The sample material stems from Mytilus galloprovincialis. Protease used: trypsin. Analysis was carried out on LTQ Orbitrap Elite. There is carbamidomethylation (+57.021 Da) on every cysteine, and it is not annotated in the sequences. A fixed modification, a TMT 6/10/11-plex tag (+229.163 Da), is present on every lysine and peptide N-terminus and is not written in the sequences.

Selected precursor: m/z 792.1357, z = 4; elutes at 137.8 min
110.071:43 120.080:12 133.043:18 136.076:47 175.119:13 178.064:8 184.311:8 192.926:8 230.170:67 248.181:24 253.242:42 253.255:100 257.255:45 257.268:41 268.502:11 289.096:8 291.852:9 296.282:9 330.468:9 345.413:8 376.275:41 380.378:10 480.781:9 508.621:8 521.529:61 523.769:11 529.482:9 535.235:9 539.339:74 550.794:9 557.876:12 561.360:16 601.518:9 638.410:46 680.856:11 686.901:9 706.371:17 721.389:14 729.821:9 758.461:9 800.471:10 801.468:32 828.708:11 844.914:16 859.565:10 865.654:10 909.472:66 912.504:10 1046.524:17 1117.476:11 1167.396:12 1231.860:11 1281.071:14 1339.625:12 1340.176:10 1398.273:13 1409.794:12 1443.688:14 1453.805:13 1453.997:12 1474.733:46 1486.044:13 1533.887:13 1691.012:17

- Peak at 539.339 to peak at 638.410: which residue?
  The gap amounts to 99.071; the matching residue is valine (V) at residue mass 99.068.

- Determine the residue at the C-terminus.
  That is lysine (K).

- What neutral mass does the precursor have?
  Taking the proton mass 1.00728 off the m/z and then multiplying by 4 gives 3164.514 Da.

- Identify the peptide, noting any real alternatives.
  FLACSTHLGSGNVDCQMEQYVYK
Conf.: 99%

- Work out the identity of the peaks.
  y_1 376.275
y_2 539.339
y_3 638.410
y_4 801.468
b_3 561.360
b_4 721.389
b_6 909.472
b_7 1046.524
b_7 2+ 523.769
b_11 2+ 680.856
b_12 1474.733
b_14 2+ 844.914
y_5-NH3 912.504
imm H 110.071
imm F 120.080
imm C(cam) 133.043
imm Y 136.076
intact tag 230.170